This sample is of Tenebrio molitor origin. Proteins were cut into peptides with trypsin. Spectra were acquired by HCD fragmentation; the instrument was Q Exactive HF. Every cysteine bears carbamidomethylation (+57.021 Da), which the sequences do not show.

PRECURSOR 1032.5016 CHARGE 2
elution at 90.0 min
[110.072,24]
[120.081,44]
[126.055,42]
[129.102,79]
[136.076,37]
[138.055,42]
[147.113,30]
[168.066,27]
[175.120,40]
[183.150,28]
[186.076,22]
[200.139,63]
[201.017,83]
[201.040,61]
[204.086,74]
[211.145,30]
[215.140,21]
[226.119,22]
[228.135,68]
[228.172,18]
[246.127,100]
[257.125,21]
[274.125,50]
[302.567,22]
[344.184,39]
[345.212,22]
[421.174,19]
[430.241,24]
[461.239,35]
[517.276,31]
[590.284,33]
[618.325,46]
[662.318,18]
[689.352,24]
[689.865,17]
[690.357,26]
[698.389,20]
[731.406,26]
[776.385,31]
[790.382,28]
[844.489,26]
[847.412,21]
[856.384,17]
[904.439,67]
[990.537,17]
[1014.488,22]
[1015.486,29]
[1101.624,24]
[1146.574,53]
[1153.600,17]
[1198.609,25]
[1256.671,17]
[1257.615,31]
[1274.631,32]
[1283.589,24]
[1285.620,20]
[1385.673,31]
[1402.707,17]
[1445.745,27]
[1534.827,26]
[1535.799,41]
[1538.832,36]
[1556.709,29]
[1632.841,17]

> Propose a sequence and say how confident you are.
FADSLQQQIEGASVENAEK (99%)

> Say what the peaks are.
- y_1, 147.113
- y_4, 461.239
- y_5, 590.284
- y_6, 689.352
- y_7, 776.385
- y_8, 847.412
- y_9, 904.439
- y_11, 1146.574
- y_12, 1274.631
- y_13, 1402.707
- b_4, 421.174
- b_6, 662.318
- b_7, 790.382
- y_1-H2O, 129.102
- y_10-H2O, 1015.486
- y_12-NH3, 1257.615
- y_13-NH3, 1385.673
- b_9-NH3, 1014.488
- immonium F, 120.081

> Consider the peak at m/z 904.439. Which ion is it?
At m/z 904.439: y_9, corresponding to the last 9 residues (GASVENAEK), charge 1+.

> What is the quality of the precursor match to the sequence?
m/z (calc) = 1032.4976; error = +3.8 ppm.

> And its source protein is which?
CLIP1 zinc knuckle domain-containing protein (GEV33_006905, A0A8J6LJB8), residues 187 to 205.